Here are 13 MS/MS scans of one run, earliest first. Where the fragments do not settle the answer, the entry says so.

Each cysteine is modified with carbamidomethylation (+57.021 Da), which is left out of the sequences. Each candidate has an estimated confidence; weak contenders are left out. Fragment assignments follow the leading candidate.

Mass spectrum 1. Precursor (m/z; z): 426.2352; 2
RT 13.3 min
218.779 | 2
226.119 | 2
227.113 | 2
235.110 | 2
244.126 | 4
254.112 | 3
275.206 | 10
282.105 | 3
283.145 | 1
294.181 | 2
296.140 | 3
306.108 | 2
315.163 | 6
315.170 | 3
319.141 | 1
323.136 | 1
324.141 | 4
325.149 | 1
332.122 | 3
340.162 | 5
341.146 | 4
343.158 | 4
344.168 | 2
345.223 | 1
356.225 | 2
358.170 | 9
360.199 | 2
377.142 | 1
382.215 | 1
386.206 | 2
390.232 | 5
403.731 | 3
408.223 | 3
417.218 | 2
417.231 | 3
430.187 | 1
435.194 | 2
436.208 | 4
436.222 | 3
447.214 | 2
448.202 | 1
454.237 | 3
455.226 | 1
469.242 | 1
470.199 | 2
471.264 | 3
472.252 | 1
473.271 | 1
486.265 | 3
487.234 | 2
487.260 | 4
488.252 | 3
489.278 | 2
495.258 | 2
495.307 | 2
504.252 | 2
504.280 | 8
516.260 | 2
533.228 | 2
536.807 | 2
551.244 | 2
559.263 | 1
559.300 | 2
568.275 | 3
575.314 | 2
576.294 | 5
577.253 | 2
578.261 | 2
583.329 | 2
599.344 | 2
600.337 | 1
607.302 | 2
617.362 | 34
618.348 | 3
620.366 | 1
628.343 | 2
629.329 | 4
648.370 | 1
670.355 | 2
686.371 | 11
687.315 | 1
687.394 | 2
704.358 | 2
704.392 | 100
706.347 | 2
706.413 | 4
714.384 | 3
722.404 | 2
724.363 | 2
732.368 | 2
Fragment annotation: y2 +KK at 275.206, y3 +D at 390.232, y4 +N at 504.280, y5 +L at 617.362, y6 +S at 704.392, b2 +FS at 235.110, b5 +LND at 577.253, y4-H2O at 486.265, y4-NH3 at 487.260, y4-NH3 2+ at 244.126, y5-H2O at 599.344, y5-NH3 at 600.337, y6-H2O at 686.371, precursor-H2O 2+ at 417.231, SLN internal at 315.163, LND internal at 343.158, NDK internal at 358.170
Possible identities:
  FSLNDKK (95%)
Modified residues: none
Formula: C38H62N10O12
Calculated monoisotopic mass: 850.4549 Da
Mass error: +1.1 ppm
Explained intensity: 56%
Backbone bonds with an ion: 5 of 6
Neutral mass: 850.456 Da

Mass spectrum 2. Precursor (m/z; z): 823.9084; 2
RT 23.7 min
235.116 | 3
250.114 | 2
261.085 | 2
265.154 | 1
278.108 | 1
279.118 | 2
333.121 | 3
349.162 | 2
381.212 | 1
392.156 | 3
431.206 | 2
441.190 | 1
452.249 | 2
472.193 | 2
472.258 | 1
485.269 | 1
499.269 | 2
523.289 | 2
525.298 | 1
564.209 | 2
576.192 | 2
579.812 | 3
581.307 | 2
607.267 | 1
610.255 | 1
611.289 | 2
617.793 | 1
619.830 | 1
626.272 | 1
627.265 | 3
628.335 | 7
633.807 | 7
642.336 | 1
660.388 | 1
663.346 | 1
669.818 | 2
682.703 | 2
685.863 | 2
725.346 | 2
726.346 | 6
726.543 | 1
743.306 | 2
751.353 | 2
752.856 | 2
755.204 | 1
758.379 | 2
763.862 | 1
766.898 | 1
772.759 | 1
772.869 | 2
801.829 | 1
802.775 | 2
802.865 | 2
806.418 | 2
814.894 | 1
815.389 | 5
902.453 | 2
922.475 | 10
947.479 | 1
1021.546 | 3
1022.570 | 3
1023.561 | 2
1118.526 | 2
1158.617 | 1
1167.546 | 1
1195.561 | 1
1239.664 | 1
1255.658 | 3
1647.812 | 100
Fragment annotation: y3 +AYK at 381.212, y4 +A at 452.249, y5 +A at 523.289, y8 +VYH at 922.475, y9 +V at 1021.546, y10 +H at 1158.617, y10 2+ at 579.812, y11 +P at 1255.658, y11 2+ at 628.335, y13 2+ +YN at 766.898, b2 +NY at 278.108, b3 +N at 392.156, b5 +PH at 626.272, b6 +V at 725.346, b10 at 1195.561, b11 2+ +A at 633.807, y11-NH3 2+ at 619.830, y13-NH3 2+ at 758.379, b2-NH3 at 261.085, a2 at 250.114, precursor-H2O 2+ at 814.894, precursor-NH3 2+ at 815.389, NPH internal at 349.162, HVVY internal at 499.269
Possible identities:
  NYNPHVVYHAAAYK (99%)
Modified residues: none
Formula: C77H107N21O20
Calculated monoisotopic mass: 1645.8001 Da
Mass error: +1.3 ppm
Explained intensity: 27%
Backbone bonds with an ion: 9 of 13
Protein's organism: Flavobacterium johnsoniae
Neutral mass: 1645.802 Da

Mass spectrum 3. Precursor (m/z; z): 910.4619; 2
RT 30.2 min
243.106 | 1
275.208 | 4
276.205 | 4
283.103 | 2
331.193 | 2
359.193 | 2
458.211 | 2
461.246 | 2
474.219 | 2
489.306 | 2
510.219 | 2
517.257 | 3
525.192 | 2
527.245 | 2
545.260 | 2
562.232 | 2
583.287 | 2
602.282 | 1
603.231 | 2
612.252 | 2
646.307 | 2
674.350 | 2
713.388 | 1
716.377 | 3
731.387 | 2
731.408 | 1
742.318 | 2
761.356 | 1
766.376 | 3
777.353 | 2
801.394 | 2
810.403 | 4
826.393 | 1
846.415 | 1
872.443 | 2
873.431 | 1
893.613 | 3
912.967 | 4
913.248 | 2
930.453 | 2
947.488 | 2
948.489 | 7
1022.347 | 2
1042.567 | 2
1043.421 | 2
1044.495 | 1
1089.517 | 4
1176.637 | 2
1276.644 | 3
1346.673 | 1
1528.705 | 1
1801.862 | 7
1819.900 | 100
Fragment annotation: y2 +KK at 275.208, y4 +DV at 489.306, y6 +NQ at 731.408, y8 +SE at 947.488, y12 at 1346.673, y15 2+ +ASD at 810.403, b4 at 359.193, b5 +D at 474.219, b6 +A at 545.260, b7 +T at 646.307, b9 +NI at 873.431, b11 +SE at 1089.517, y6-H2O at 713.388, y8-NH3 at 930.453, y9-H2O at 1042.567, y14-NH3 2+ at 766.376, y15-H2O 2+ at 801.394, b6-H2O at 527.245, b15-NH3 at 1528.705
Possible identities:
  SLASDATNISENQDVKK (99%)
Modified residues: none
Formula: C74H126N22O31
Calculated monoisotopic mass: 1818.8959 Da
Mass error: +7.3 ppm
Explained intensity: 19%
Backbone bonds with an ion: 9 of 16
Protein's organism: Flavobacterium johnsoniae
Neutral mass: 1818.909 Da

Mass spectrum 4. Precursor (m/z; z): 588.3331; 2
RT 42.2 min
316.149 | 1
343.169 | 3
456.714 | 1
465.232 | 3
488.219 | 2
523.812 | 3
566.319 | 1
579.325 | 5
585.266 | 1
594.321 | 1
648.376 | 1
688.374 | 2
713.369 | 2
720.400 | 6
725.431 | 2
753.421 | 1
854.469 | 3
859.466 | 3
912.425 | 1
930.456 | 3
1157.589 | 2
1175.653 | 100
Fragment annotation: y6 at 720.400, b3 +EGR at 343.169, b7 at 753.421, b8 +T at 854.469, b6-H2O at 648.376, a7 at 725.431, precursor-H2O 2+ at 579.325, precursor at 1175.653
Possible identities:
  EGRIPLSTFR (90%)
Modified residues: none
Formula: C52H86N16O15
Calculated monoisotopic mass: 1174.6459 Da
Mass error: +4.9 ppm
Explained intensity: 82%
Backbone bonds with an ion: 4 of 9
Protein's organism: Flavobacterium johnsoniae
Neutral mass: 1174.652 Da

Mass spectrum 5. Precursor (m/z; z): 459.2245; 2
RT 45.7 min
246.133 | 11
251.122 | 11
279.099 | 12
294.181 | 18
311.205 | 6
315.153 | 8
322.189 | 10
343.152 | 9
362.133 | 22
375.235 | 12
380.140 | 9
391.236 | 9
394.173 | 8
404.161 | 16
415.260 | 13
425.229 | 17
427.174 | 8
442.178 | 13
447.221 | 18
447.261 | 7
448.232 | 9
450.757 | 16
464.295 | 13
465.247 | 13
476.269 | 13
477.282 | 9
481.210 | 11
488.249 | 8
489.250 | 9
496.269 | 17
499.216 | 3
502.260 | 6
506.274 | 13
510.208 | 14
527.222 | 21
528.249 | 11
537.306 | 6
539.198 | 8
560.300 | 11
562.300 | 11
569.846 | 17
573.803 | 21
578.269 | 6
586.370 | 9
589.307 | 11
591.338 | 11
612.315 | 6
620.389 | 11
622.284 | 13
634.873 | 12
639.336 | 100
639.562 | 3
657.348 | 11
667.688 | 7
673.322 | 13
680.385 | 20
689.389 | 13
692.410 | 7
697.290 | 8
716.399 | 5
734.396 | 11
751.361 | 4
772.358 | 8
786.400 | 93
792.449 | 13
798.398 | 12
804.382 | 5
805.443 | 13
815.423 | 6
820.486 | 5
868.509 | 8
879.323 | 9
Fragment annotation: y4 at 476.269, y5 +Y at 639.336, y6 +F at 786.400, b3 +MFY at 442.178, b4-H2O at 539.198, a2 at 251.122
Possible identities:
  MFYDTIK (85%)
  other (15%)
Modified residues: none
Formula: C43H64N8O12S
Calculated monoisotopic mass: 916.4364 Da
Mass error: -2.2 ppm
Explained intensity: 25%
Backbone bonds with an ion: 3 of 6
Neutral mass: 916.434 Da

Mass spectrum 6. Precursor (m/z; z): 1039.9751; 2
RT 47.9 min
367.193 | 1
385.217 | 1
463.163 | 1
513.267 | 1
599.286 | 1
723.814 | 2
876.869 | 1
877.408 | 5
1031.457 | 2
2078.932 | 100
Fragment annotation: y3 +GYK at 367.193, y5 +MT at 599.286, b3 +RID at 385.217, b17-NH3 2+ at 876.869, precursor-NH3 2+ at 1031.457, precursor at 2078.932
Possible identities:
  RIDAGEASTFESTDMTGYK (60%)
  other (40%)
Neutral mass: 2077.936 Da

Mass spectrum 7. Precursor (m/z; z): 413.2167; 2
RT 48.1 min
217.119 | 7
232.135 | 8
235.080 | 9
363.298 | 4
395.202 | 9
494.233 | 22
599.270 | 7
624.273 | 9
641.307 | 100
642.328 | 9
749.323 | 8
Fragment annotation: y4 at 494.233, y5 +F at 641.307, y5-NH3 at 624.273
Possible identities:
  AIFFDGR (90%)
Modified residues: none
Formula: C39H56N10O10
Calculated monoisotopic mass: 824.4181 Da
Mass error: +0.9 ppm
Explained intensity: 69%
Backbone bonds with an ion: 2 of 6
Neutral mass: 824.419 Da

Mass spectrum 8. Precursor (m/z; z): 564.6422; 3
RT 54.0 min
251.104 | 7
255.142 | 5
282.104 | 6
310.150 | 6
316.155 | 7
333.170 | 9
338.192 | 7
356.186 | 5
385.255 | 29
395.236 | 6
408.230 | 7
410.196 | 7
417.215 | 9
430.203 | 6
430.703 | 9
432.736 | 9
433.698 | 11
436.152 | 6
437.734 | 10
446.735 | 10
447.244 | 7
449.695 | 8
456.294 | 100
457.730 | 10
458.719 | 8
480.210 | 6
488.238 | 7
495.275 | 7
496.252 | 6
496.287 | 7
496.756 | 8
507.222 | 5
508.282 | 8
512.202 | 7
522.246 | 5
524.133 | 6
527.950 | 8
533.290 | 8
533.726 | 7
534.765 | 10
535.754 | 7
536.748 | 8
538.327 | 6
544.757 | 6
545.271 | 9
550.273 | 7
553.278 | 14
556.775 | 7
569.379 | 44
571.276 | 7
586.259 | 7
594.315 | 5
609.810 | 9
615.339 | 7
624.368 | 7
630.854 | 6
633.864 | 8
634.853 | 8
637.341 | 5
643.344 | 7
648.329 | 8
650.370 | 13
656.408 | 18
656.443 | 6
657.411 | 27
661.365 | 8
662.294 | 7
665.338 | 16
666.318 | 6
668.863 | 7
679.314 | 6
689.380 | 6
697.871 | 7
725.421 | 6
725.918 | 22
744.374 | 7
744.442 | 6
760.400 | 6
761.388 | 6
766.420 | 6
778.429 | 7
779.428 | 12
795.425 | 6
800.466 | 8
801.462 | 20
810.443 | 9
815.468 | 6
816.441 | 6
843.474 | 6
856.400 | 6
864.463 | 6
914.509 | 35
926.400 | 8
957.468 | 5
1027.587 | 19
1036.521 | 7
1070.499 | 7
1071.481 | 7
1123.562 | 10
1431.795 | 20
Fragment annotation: y3 +LPR at 385.255, y4 +A at 456.294, y5 +L at 569.379, y6 +S at 656.408, y8 +GS at 800.466, y9 +N at 914.509, y10 +L at 1027.587, y13 2+ +AHT at 668.863, y14 2+ +L at 725.421, b3 +NQL at 356.186, b6 +AHT at 665.338, b6 2+ at 333.170, b7 +L at 778.429, b8 2+ +N at 446.735, b10 +GS at 1036.521, b11 +S at 1123.562, y2-NH3 at 255.142, y14-H2O at 1431.795, b4-NH3 at 410.196, b7-H2O at 760.400, b7-NH3 at 761.388, b8-H2O 2+ at 437.734, b11-H2O 2+ at 553.278, b12-H2O 2+ at 609.810, a6 at 637.341, AHT internal at 310.150
Possible identities:
  NQLAHTLNGSSLALPR (99%)
Modified residues: none
Formula: C72H122N24O23
Calculated monoisotopic mass: 1690.9115 Da
Mass error: -4.0 ppm
Explained intensity: 42%
Backbone bonds with an ion: 9 of 15
Neutral mass: 1690.905 Da

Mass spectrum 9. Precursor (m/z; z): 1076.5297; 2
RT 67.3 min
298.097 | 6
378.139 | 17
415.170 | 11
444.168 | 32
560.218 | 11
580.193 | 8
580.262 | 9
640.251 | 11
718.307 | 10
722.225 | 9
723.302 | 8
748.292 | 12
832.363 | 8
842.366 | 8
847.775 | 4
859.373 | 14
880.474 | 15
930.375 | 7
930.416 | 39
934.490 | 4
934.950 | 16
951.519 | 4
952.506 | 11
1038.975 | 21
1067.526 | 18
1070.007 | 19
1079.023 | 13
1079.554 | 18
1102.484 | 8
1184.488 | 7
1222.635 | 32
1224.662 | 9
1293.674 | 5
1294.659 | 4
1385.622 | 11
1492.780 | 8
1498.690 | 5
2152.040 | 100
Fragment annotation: y7 at 880.474, y8 +A at 951.519, y11 +GDV at 1222.635, y12 +A at 1293.674, b4 at 444.168, b8 at 859.373, b9 +A at 930.416, b11 +GD at 1102.484, y8-NH3 at 934.490, b8-NH3 at 842.366, b12-NH3 at 1184.488, precursor-H2O 2+ at 1067.526, precursor at 2152.040
Possible identities:
  ANEESTNIAGDVALDYQLTK (90%)
Modified residues: none
Formula: C91H146N24O36
Calculated monoisotopic mass: 2151.0332 Da
Mass error: +5.4 ppm
Explained intensity: 52%
Backbone bonds with an ion: 6 of 19
Neutral mass: 2151.045 Da

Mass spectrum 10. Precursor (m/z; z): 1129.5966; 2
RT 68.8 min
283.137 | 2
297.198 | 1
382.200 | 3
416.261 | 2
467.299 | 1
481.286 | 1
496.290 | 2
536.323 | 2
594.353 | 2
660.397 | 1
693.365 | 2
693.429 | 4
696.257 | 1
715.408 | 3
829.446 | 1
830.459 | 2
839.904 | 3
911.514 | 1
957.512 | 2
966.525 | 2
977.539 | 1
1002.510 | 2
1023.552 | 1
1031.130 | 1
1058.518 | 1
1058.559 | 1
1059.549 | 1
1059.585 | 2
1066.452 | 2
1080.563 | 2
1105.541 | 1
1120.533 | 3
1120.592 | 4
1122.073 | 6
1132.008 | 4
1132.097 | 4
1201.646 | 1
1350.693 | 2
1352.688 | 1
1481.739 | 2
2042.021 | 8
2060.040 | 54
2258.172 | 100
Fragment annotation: y4 at 416.261, y7 +GEL at 715.408, y8 +N at 829.446, y9 +Q at 957.512, y10 +T at 1058.559, y20 at 2060.040, b7 at 693.429, b10 +SEG at 966.525, y20-H2O at 2042.021, precursor-H2O 2+ at 1120.592, precursor at 2258.172, PGQ internal at 283.137
Possible identities:
  VVPGQVLSEGYATQNGELALGR (90%)
Modified residues: none
Formula: C98H160N28O33
Calculated monoisotopic mass: 2257.1703 Da
Mass error: +3.7 ppm
Explained intensity: 76%
Backbone bonds with an ion: 8 of 21
Protein's organism: Flavobacterium johnsoniae
Neutral mass: 2257.179 Da

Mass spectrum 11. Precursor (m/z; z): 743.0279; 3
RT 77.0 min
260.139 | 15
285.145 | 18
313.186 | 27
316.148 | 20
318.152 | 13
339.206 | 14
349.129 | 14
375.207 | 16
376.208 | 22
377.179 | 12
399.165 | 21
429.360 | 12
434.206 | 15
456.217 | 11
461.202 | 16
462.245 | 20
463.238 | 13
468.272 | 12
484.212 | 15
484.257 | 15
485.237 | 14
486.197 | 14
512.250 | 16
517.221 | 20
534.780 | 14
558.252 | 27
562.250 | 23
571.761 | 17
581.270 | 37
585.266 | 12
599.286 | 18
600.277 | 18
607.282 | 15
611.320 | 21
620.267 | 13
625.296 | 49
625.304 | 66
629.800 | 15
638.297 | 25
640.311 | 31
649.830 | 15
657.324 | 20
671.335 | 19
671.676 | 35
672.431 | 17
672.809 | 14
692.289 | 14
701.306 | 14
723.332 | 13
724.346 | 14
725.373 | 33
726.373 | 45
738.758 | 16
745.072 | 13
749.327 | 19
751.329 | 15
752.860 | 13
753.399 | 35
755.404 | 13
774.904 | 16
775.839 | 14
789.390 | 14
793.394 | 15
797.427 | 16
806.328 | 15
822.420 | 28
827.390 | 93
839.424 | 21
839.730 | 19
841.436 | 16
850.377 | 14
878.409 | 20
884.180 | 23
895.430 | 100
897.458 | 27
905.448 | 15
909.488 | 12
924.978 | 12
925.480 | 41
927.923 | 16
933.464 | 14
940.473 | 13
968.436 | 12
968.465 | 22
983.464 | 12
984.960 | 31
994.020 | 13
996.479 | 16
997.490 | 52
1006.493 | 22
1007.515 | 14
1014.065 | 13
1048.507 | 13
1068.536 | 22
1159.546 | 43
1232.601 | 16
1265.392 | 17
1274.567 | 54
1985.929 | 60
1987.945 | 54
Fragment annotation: y3 +PMK at 375.207, y4 +S at 462.245, y5 +Y at 625.304, y8 +GNV at 895.430, y9 +T at 996.479, y10 +Y at 1159.546, y11 +D at 1274.567, y17 at 1985.929, b3 +IQP at 339.206, b5 +WD at 640.311, b6 +L at 753.399, b9 +SID at 1068.536, y5-H2O at 607.282, y8-NH3 at 878.409, y10-NH3 2+ at 571.761, y17-NH3 2+ at 984.960, y18-H2O 2+ at 1048.507, b7-H2O at 822.420, PWD internal at 399.165, GNVY internal at 434.206, PWDL internal at 512.250, PWDLS internal at 599.286
Possible identities:
  IQPWDLSIDYTGNVYSPMK (99%)
Modified residues: none
Formula: C102H151N23O31S
Calculated monoisotopic mass: 2226.0667 Da
Mass error: -2.2 ppm
Explained intensity: 30%
Backbone bonds with an ion: 11 of 18
Protein's organism: Flavobacterium johnsoniae
Neutral mass: 2226.062 Da

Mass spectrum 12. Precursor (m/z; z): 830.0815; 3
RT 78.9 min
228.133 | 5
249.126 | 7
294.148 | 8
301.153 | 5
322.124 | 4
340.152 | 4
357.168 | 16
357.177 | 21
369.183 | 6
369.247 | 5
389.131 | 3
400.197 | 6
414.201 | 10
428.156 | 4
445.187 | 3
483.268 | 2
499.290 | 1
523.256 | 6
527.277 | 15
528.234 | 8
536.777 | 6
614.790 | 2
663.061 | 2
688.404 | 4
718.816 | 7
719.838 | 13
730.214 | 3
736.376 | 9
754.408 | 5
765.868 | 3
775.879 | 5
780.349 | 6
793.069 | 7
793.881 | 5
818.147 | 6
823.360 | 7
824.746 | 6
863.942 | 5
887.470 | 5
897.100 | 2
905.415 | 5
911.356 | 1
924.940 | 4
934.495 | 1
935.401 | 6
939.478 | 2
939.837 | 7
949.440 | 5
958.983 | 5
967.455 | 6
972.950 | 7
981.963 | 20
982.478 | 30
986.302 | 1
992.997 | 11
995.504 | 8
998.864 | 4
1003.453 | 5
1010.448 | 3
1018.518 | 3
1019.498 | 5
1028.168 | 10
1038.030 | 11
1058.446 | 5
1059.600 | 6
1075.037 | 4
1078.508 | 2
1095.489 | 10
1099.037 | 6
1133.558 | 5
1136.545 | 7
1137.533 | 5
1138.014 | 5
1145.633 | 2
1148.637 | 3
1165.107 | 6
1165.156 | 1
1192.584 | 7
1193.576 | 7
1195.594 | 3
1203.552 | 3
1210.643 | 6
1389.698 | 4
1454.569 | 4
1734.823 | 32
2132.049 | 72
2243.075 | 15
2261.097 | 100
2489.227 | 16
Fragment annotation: y2 +M(ox)K at 294.148, y7 at 905.415, y8 +I at 1018.518, y12 2+ at 718.816, y15 +ANL at 1734.823, y18 2+ +INL at 1038.030, y19 +G at 2132.049, y20 +E at 2261.097, b2 +NI at 228.133, b3 +E at 357.177, b4 +G at 414.201, b5 +I at 527.277, b7 +NL at 754.408, b9 +AN at 939.478, y17-NH3 2+ at 972.950, y20-H2O at 2243.075, b3-NH3 at 340.152, a5 at 499.290, ENR internal at 400.197
Possible identities:
  NIEGINLANLMESAIENRPDM(ox)K (90%)
Modified residues: oxidation on M21
Formula: C103H174N30O37S2
Calculated monoisotopic mass: 2487.2098 Da
Mass error: +5.2 ppm
Explained intensity: 45%
Backbone bonds with an ion: 10 of 21
Protein's organism: Flavobacterium johnsoniae
Neutral mass: 2487.223 Da

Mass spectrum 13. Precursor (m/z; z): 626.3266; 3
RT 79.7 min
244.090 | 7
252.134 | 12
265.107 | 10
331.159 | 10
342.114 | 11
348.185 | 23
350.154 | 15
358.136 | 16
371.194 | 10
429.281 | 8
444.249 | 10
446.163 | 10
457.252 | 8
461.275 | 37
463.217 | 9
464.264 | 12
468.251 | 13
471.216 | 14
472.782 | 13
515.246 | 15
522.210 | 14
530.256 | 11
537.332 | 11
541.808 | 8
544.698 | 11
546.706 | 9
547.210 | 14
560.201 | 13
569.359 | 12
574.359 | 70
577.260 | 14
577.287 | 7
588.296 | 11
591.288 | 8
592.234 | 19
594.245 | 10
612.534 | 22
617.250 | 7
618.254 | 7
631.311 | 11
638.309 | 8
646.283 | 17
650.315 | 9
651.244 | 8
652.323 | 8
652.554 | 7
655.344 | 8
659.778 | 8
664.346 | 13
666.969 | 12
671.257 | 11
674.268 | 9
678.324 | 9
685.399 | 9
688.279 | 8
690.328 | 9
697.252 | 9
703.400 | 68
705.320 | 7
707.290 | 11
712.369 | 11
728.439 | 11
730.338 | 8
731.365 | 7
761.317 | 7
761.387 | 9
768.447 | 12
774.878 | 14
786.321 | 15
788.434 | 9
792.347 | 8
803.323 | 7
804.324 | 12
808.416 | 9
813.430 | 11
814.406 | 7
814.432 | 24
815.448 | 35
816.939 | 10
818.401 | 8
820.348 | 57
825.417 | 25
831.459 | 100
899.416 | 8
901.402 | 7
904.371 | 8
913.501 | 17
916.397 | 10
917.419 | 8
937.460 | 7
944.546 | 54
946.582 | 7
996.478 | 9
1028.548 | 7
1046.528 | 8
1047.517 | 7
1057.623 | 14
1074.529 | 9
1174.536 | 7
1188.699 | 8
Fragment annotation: y3 +NSK at 348.185, y4 +L at 461.275, y5 +L at 574.359, y6 +E at 703.400, y7 +Q at 831.459, y8 +L at 944.546, y8 2+ at 472.782, y9 +I at 1057.623, b4 at 463.217, b5 +N at 577.260, b7 +NE at 820.348, b9 +IL at 1046.528, y3-NH3 at 331.159, y4-NH3 at 444.249, y6-H2O at 685.399, y7-NH3 at 814.432, y8-NH3 2+ at 464.264, b6-NH3 at 674.268, b7-NH3 at 803.323, b8-NH3 at 916.397, NNE internal at 358.136, LQE internal at 371.194
Possible identities:
  DIAYNNEILQELLNSK (99%)
Modified residues: none
Formula: C82H133N21O29
Calculated monoisotopic mass: 1875.9578 Da
Mass error: +0.1 ppm
Explained intensity: 41%
Backbone bonds with an ion: 9 of 15
Neutral mass: 1875.958 Da

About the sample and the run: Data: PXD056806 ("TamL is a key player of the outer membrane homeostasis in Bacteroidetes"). The sample was prepared from Flavobacterium johnsoniae. Sample conditions: medium: CYE medium. Digestion protease: trypsin. Measured on timsTOF Pro.